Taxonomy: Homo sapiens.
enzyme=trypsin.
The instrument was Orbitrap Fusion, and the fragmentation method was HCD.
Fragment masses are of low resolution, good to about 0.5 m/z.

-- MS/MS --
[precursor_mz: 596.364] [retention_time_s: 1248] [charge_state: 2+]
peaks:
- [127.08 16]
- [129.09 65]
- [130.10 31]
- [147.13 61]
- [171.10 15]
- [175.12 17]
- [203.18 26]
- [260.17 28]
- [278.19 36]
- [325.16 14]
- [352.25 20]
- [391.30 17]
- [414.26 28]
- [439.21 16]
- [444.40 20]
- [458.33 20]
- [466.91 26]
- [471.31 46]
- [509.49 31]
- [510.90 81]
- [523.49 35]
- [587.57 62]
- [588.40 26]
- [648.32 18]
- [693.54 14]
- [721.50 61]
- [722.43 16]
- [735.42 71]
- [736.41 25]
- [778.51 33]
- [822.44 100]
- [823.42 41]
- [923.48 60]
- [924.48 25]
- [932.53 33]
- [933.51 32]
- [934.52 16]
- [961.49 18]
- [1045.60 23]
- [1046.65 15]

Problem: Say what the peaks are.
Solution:
- y1-18, 129.09
- y1, 147.13
- y2, 260.17
- b3, 414.26
- b8^2+, 466.91
- y4, 471.31
- b9^2+ or y9-18^2+, 523.49
- prec-18^2+, 587.57
- b6, 721.50
- b6 isotope, 722.43
- y7, 778.51
- b8, 932.53
- b9, 1045.60

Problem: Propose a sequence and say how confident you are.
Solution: KERPPLPNLK
Probability: 0.99

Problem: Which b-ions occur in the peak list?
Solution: b3, b6, b8 and b9.

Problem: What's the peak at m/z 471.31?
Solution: mz=471.31; ion=y4; description=the last 4 residues (PNLK), charge 1+

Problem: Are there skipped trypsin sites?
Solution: 1 skipped, after K1.

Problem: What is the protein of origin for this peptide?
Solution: Protein diaphanous homolog 3 (DIAPH3, Q9NSV4), residues 85 to 94.